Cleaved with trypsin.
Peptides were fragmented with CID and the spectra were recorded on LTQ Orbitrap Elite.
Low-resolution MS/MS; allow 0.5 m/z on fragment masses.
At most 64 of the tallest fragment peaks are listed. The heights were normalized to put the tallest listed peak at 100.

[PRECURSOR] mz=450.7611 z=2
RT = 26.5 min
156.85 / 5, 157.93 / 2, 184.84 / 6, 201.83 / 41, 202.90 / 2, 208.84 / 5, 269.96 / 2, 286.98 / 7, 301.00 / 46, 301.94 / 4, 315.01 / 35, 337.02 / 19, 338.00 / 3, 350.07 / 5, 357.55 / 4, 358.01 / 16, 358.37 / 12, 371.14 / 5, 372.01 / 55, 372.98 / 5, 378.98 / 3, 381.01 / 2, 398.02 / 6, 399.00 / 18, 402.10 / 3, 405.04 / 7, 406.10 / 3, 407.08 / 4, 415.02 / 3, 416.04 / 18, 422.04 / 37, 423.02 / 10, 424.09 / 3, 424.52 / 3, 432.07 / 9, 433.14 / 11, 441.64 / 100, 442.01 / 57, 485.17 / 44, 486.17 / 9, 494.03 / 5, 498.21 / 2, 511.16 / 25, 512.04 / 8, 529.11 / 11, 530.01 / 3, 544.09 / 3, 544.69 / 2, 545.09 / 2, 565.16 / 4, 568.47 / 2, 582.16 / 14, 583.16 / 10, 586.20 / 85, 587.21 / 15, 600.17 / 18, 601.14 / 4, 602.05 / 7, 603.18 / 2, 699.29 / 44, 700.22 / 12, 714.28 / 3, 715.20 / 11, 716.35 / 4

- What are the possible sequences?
  SNLTIAPGK
Confidence: 0.99

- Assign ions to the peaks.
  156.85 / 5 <none>, 157.93 / 2 <none>, 184.84 / 6 <b2-NH3>, 201.83 / 41 <b2>, 202.90 / 2 <none>, 208.84 / 5 <none>, 269.96 / 2 <none>, 286.98 / 7 <a3>, 301.00 / 46 <y3>, 301.94 / 4 <none>, 315.01 / 35 <b3>, 337.02 / 19 <none>, 338.00 / 3 <none>, 350.07 / 5 <y7++>, 357.55 / 4 <none>, 358.01 / 16 <none>, 358.37 / 12 <none>, 371.14 / 5 <none>, 372.01 / 55 <y4>, 372.98 / 5 <y4 isotope>, 378.98 / 3 <none>, 381.01 / 2 <none>, 398.02 / 6 <b4-H2O>, 399.00 / 18 <b4-NH3>, 402.10 / 3 <none>, 405.04 / 7 <none>, 406.10 / 3 <none>, 407.08 / 4 <none>, 415.02 / 3 <none>, 416.04 / 18 <b4>, 422.04 / 37 <none>, 423.02 / 10 <none>, 424.09 / 3 <none>, 424.52 / 3 <none>, 432.07 / 9 <none>, 433.14 / 11 <none>, 441.64 / 100 <prec-H2O++>, 442.01 / 57 <none>, 485.17 / 44 <y5>, 486.17 / 9 <y5 isotope>, 494.03 / 5 <none>, 498.21 / 2 <none>, 511.16 / 25 <b5-H2O>, 512.04 / 8 <none>, 529.11 / 11 <b5>, 530.01 / 3 <b5 isotope>, 544.09 / 3 <none>, 544.69 / 2 <none>, 545.09 / 2 <none>, 565.16 / 4 <none>, 568.47 / 2 <none>, 582.16 / 14 <b6-H2O>, 583.16 / 10 <none>, 586.20 / 85 <y6>, 587.21 / 15 <y6 isotope>, 600.17 / 18 <b6>, 601.14 / 4 <b6 isotope>, 602.05 / 7 <none>, 603.18 / 2 <none>, 699.29 / 44 <y7>, 700.22 / 12 <y7 isotope>, 714.28 / 3 <none>, 715.20 / 11 <none>, 716.35 / 4 <none>

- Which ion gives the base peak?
  The identity of the m/z 441.64 peak is prec-H2O++: the whole peptide after loss of water.